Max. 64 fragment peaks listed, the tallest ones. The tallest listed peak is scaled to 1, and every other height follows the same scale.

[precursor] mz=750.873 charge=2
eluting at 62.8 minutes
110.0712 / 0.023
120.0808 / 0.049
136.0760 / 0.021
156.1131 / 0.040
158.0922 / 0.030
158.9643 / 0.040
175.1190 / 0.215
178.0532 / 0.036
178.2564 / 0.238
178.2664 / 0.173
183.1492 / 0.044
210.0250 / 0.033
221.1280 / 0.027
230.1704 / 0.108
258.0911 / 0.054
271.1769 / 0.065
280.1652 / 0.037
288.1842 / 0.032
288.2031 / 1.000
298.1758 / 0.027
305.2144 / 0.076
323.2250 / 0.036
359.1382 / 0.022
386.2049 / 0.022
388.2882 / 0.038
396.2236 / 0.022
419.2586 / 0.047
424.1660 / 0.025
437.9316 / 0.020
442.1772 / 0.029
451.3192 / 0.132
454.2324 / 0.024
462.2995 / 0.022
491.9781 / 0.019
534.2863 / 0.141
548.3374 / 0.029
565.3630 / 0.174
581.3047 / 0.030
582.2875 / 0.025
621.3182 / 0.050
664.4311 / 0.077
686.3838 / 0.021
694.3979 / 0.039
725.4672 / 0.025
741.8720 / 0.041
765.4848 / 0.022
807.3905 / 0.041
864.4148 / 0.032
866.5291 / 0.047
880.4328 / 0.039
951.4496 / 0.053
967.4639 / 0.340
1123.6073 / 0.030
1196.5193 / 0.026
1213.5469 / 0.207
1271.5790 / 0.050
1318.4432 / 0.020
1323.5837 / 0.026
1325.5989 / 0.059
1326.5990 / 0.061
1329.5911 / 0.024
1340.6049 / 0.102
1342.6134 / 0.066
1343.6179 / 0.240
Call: (tmtpro)-NDSWGSFDLR (prob. 99%)
Chemical formula: C60[13C]7H98N16[15N]2O21 | Order taken from the database: F7-D8
Fragment annotation: 120.0808 imm(F), 158.0922 y1-17, 175.1190 y1, 271.1769 y2-17, 288.2031 y2, 305.2144 whole tag, 386.2049 y3-17, 419.2586 b1, 534.2863 b2, 621.3182 b3, 741.8720 parent-18^2, 807.3905 b4, 864.4148 b5, 880.4328 y7, 951.4496 b6, 967.4639 y8, 1196.5193 b8-17, 1213.5469 b8

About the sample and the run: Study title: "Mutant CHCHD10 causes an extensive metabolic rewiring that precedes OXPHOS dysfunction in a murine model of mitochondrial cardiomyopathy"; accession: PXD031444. Sampled organism(s): Mus musculus. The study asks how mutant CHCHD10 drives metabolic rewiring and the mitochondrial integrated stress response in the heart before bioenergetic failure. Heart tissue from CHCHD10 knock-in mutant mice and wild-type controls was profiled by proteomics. The sample: material: heart. The peptides come from proteins digested with trypsin. Spectra were acquired by HCD fragmentation; the instrument was Orbitrap Fusion Lumos.